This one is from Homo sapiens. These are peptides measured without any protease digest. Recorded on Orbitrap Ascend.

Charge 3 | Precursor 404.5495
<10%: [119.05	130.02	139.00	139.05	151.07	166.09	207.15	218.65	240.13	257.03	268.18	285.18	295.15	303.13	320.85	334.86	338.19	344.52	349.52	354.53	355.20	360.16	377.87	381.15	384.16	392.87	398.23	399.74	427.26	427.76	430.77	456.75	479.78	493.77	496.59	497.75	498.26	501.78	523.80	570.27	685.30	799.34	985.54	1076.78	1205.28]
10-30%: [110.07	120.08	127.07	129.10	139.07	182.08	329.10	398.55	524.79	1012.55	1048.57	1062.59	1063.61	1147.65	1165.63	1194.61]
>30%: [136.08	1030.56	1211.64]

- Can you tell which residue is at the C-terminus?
  Residue: tyrosine (Y).

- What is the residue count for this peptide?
  Peptide length = 9 residues.

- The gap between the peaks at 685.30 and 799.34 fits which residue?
  The peaks are 114.04 apart, matching asparagine (N) with residue mass 114.04.

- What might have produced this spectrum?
  RKKNDRMTY, very high

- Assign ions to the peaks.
  1211.64 → prec
136.08 → imm Y
1030.56 → b8
1012.55 → b8-18
182.08 → y1
399.74 → b6^2+
685.30 → y5
799.34 → y6
456.75 → b7-17^2+
570.27 → y4
268.18 → b2-17
207.15 → b3^2+

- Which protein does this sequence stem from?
  ETS-related transcription factor Elf-5 (ELF5, Q9UKW6), residues 218 to 226.

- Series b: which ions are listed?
  b3, b6 and b8.